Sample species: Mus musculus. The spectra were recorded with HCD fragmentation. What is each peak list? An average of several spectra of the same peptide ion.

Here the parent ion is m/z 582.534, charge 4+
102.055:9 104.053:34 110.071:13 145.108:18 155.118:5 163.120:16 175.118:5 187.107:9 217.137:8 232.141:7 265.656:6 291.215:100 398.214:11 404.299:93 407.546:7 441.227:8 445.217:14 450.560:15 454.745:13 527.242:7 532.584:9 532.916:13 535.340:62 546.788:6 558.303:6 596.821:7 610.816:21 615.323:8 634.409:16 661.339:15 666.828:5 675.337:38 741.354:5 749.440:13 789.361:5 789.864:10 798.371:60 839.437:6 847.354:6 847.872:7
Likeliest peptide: (itraq4)-SS(ph)GSLGHRPSQEMDVMLK(itraq4)
Chance of being right: 0.45
Also possible: (itraq4)-SSGS(ph)LGHRPSQEMDVMLK(itraq4) (0.45); (itraq4)-S(ph)SGSLGHRPSQEMDVMLK(itraq4) (0.10)
Same sequence; the site is what is uncertain.
Organism: Mus musculus
Ions assigned, assuming the first:
imm. E	102.055
imm. M	104.053
imm. H	110.071
whole tag	145.108
b1	232.141
y1	291.215
y2	404.299
b4-H3PO4	445.217
b8-H3PO4++	454.745
y3	535.340
b10-H3PO4++	546.788
b5-H3PO4	558.303
b11-H3PO4++	610.816
b6-H3PO4	615.323
y4	634.409
y10++	661.339
b12-H3PO4++	675.337
y5	749.440
b14-H3PO4++	798.371
b14++	847.354